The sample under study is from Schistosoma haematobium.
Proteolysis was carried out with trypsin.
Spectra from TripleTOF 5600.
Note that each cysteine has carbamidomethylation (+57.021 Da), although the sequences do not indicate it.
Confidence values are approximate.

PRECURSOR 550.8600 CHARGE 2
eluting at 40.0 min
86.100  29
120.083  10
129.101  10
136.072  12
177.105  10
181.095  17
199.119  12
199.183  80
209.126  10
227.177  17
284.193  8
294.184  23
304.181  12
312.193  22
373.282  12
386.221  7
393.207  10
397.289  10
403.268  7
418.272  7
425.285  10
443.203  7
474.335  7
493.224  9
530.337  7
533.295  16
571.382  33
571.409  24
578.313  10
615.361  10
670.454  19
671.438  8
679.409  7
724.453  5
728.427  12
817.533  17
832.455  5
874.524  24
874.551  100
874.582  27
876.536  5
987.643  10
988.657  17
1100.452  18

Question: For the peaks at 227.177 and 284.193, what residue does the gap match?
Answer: The gap is 57.016, which matches glycine (G), residue mass 57.021.

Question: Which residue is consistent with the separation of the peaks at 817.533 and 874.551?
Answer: The gap is 57.018, which matches glycine (G), residue mass 57.021.

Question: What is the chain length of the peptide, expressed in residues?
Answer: It contains 10 residues.

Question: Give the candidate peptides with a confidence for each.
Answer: IIGFVPTLLK
Match confidence: 99%

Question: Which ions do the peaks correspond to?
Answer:
- y3 +LLK, 373.282
- y4 +T, 474.335
- y5 +P, 571.382
- y6 +V, 670.454
- y7 +F, 817.533
- y8 +G, 874.551
- y9 +I, 987.643
- b2 +II, 227.177
- b3 +G, 284.193
- b5 +FV, 530.337
- b7 +PT, 728.427
- a2, 199.183
- internal PTL-H2O, 294.184
- internal PTL, 312.193
- immonium L/I, 86.100
- immonium F, 120.083

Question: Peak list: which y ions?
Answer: y3, y4, y5, y6, y7, y8 and y9.

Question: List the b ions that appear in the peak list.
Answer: b2, b3, b5 and b7.

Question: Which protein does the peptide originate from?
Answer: Importin-7 (IPO7_1, A0A922IQ38), residues 32 to 41 (not unique: other genes encoding it, 1).